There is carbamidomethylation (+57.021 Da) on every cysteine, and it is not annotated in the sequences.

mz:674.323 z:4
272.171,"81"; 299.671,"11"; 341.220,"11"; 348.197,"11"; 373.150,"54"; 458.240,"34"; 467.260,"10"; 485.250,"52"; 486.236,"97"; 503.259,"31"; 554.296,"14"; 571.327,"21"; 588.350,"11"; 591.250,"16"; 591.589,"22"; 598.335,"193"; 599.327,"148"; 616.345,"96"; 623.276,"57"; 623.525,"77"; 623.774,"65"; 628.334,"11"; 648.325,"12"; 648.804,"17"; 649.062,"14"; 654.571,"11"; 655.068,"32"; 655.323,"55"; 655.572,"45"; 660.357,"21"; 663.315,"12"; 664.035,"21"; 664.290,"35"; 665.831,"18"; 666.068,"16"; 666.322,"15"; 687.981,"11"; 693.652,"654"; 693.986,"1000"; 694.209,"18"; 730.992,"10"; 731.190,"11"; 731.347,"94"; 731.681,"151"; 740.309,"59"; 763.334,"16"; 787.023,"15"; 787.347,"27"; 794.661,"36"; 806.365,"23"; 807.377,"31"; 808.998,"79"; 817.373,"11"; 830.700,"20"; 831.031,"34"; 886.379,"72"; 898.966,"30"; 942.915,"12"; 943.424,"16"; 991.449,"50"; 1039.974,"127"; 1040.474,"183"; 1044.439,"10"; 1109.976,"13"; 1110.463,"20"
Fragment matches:
806.365: y12++
886.379: y13++ +C
591.250: y13+++
942.915: y14++ +I
991.449: y15++ +P
1039.974: y16++ +P
693.652: y16+++
731.347: y17+++ +I
503.259: b4+
616.345: b5+ +I
373.150: b3-NH3+
485.250: b4-H2O+
486.236: b4-NH3+
598.335: b5-H2O+
588.350: a5+
341.220: internal-NLI
591.589: y13+++ isotope
693.986: y16+++ isotope
731.681: y17+++ isotope
943.424: y14++ isotope
1040.474: y16++ isotope
Best match: QFNLIPPICEQAEYHM[+15.9949]FQREK, probability 90%
Mods: oxidation on M16 | Intensity explained: 69% | Bond coverage: 6 of 20 | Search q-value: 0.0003 | Measured neutral mass: 2693.263 Da

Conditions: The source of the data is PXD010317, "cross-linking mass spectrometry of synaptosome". The sample originates from Mus musculus. Cleaved with trypsin. MS2 spectra: CID, acquired on LTQ Orbitrap Elite.